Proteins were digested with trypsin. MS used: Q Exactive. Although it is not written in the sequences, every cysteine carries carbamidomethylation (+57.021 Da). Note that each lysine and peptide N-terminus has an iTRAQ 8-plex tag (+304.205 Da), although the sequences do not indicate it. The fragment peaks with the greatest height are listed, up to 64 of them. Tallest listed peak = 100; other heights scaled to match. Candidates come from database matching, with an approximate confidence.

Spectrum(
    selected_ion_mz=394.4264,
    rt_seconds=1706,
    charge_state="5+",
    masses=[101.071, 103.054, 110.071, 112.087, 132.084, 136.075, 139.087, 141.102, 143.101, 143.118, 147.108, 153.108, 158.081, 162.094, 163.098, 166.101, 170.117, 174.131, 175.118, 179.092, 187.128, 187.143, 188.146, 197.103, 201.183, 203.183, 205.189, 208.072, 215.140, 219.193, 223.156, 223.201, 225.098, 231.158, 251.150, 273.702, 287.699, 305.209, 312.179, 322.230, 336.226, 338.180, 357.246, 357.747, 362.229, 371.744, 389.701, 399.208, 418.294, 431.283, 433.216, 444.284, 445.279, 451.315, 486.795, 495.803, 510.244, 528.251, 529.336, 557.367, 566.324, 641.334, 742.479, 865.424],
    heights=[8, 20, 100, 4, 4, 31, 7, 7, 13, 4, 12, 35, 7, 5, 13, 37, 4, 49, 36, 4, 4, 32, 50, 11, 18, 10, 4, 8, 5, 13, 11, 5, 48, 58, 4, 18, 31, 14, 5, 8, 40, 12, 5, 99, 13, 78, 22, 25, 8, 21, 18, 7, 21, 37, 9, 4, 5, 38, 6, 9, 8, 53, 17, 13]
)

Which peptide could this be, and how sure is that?
RLPAFTLSHLESHR
Probability: 99%
Lower-ranked matches: none

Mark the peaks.
110.071 immonium H | 112.087 immonium R-NH3 | 175.118 y1 | 187.143 TL-CO internal | 197.103 SH-CO internal | 215.140 TL internal | 223.156 HL-CO internal | 225.098 SH internal | 231.158 b1^2 | 251.150 HL internal | 287.699 b2^2 | 305.209 tag ion | 312.179 y2 | 336.226 b3^2 | 338.180 LSH internal | 371.744 b4^2 | 389.701 y6^2 | 399.208 y3 | 433.216 y7^2 | 445.279 b5^2 | 486.795 b6-H2O^2 | 495.803 b6^2 | 510.244 y4-H2O | 528.251 y4 | 557.367 b2-NH3 | 641.334 y5 | 742.479 b4 | 865.424 y7

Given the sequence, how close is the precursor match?
Since the calculated m/z is 394.4274, the error works out to -2.6 ppm.

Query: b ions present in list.
b1, b2, b3, b4, b5 and b6.

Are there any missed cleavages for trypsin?
After R1; 1 in total.